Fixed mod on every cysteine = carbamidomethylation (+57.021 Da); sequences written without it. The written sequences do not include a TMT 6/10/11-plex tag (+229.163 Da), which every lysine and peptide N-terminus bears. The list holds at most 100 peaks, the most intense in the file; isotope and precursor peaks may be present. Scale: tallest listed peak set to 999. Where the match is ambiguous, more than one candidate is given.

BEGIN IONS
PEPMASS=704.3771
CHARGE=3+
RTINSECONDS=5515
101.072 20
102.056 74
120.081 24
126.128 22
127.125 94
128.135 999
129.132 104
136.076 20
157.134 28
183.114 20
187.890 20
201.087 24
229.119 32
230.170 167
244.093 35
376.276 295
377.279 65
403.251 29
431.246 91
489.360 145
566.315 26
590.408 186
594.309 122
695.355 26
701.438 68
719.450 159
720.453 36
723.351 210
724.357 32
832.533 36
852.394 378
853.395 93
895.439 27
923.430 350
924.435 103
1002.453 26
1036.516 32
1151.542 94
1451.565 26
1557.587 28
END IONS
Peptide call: NSYEEALDQLETLK (about even) / NSYEEALDQLETIK (about even)
Annotation, taking the likeliest candidate: 101.072 [Q immonium], 102.056 [E immonium], 126.128 [reporter ion], 127.125 [reporter ion], 128.135 [reporter ion], 129.132 [reporter ion], 136.076 [Y immonium], 201.087 [int(EA)], 229.119 [int(LD)], 230.170 [tag ion], 244.093 [int(DQ)], 376.276 [y1], 377.279 [y1 M+1], 403.251 [a2], 431.246 [b2], 489.360 [y2], 566.315 [a3], 590.408 [y3], 594.309 [b3], 695.355 [a4], 701.438 [y4-H2O], 719.450 [y4], 720.453 [y4 M+1], 723.351 [b4], 724.357 [b4 M+1], 832.533 [y5], 852.394 [b5], 853.395 [b5 M+1], 895.439 [a6], 923.430 [b6], 924.435 [b6 M+1], 1036.516 [b7], 1151.542 [b8]

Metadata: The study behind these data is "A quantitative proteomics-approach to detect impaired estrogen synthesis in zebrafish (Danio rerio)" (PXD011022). Material from Danio rerio was analysed. Proteins were digested with trypsin. Instrument used: Q Exactive.